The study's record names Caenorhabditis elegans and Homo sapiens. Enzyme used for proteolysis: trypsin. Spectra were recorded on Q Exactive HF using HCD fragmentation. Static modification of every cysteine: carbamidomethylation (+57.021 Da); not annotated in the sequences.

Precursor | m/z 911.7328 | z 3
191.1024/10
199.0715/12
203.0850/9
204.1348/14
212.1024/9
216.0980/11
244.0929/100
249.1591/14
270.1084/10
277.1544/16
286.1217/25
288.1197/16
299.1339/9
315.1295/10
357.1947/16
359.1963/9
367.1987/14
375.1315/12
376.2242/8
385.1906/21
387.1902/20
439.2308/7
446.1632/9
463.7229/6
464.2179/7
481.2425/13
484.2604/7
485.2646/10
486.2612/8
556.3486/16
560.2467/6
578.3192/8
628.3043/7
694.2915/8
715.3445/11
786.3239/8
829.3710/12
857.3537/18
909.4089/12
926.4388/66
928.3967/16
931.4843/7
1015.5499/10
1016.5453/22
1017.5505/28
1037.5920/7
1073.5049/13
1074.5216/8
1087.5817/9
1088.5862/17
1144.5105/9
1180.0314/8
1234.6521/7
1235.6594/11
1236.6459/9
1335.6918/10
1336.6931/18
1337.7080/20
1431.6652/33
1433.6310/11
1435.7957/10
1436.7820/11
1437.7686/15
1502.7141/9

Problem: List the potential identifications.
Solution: DGAMAYDNQQHAPNFFPNSFNYGK
Estimated probability: 99%

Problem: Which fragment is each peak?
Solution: 204.1348 y2; 367.1987 y3; 481.2425 y4; 628.3043 y5; 715.3445 y6; 829.3710 y7; 926.4388 y8; 463.7229 y8^2+; 1073.5049 y9; 1431.6652 y12; 1502.7141 y13; 1144.5105 y19^2+; 1180.0314 y20^2+; 244.0929 b3; 375.1315 b4; 446.1632 b5; 464.2179 y4-NH3; 909.4089 y8-NH3; 216.0980 a3; 299.1339 internal-PNS; 560.2467 internal-PNSFN

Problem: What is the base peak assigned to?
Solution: The peak at m/z 244.0929 is b3: the first 3 residues (DGA), charge 1+.